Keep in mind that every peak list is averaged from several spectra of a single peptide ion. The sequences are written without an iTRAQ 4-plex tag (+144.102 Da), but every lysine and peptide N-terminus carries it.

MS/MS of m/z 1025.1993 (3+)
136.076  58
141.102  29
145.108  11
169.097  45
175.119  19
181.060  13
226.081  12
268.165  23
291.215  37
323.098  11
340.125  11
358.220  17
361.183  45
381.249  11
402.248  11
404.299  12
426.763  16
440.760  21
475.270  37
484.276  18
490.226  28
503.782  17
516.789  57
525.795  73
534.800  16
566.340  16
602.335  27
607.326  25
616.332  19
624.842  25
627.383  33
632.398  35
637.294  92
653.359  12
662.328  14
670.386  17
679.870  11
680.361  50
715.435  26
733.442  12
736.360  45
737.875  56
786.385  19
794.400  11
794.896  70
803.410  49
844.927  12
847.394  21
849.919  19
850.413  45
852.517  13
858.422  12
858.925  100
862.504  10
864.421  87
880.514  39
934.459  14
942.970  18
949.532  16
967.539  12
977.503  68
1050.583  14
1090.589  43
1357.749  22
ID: KSQTFSTYQDNQPAVLIQVFEGER [99%]
Molecular formula: C131[13C]6H213N35[15N]2O43; Monoisotopic mass: 3072.5760 Da
Peak assignments: 136.076: imm(Y); 141.102: internal PA-CO; 145.108: tag ion; 169.097: internal PA; 175.119: y1; 268.165: internal PAV; 358.220: b4-H2O²⁺; 361.183: y3; 381.249: internal PAVL; 440.760: b5²⁺; 475.270: b6-H2O²⁺; 484.276: b6²⁺; 490.226: y4; 525.795: b7-H2O²⁺; 534.800: b7²⁺; 607.326: b8-H2O²⁺; 616.332: b8²⁺; 632.398: b3; 637.294: y5; 680.361: b9²⁺; 715.435: b4-H2O; 733.442: b4; 736.360: y6; 737.875: b10²⁺; 786.385: b11-NH3²⁺; 794.896: b11²⁺; 847.394: y7-NH3; 849.919: b12-H2O²⁺; 850.413: b12-NH3²⁺; 852.517: a5; 858.925: b12²⁺; 862.504: b5-H2O; 864.421: y7; 880.514: b5; 934.459: b14-NH3²⁺; 942.970: b14²⁺; 949.532: b6-H2O; 967.539: b6; 977.503: y8; 1050.583: b7-H2O; 1090.589: y9; 1357.749: y12

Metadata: Derived from Plasmodium falciparum. The experiment used HCD for fragmentation.